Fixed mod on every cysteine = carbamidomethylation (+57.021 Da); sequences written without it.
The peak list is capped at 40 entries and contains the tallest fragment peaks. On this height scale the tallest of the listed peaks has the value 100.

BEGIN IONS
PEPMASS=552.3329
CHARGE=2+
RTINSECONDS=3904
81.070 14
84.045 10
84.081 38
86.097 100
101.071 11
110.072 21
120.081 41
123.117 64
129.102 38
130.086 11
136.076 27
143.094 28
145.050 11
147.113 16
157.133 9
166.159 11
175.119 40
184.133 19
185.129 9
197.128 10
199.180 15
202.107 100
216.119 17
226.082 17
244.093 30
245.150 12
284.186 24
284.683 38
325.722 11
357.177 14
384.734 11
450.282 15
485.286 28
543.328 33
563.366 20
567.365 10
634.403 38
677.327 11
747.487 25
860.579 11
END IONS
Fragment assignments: 175.119 (y1 +R); 450.282 (y3 +FK); 563.366 (y4 +I); 634.403 (y5 +A); 747.487 (y6 +L); 860.579 (y7 +I); 244.093 (b2 +QD); 357.177 (b3 +I); 226.082 (b2-18); 101.071 (a1); 543.328 (precursor-18^2); 84.045 (Q-17 immonium); 84.081 (K-17 immonium); 86.097 (L/I immonium); 120.081 (F immonium)
Best hit: QDILAIFKR 99%
Formula: C51H86N14O13; Calculated mass: 1102.6499 Da; Precursor mass error: +1.2 ppm; Cleavages seen: 6 of 8; Organism: Mus musculus; Stretches of unproven order: Q1-D2, F7-K8

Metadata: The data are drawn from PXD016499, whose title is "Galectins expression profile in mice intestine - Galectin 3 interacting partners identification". In terms of species, the sample is from Mus musculus. The proteins underwent trypsin digestion. MS2 fragmentation method: HCD.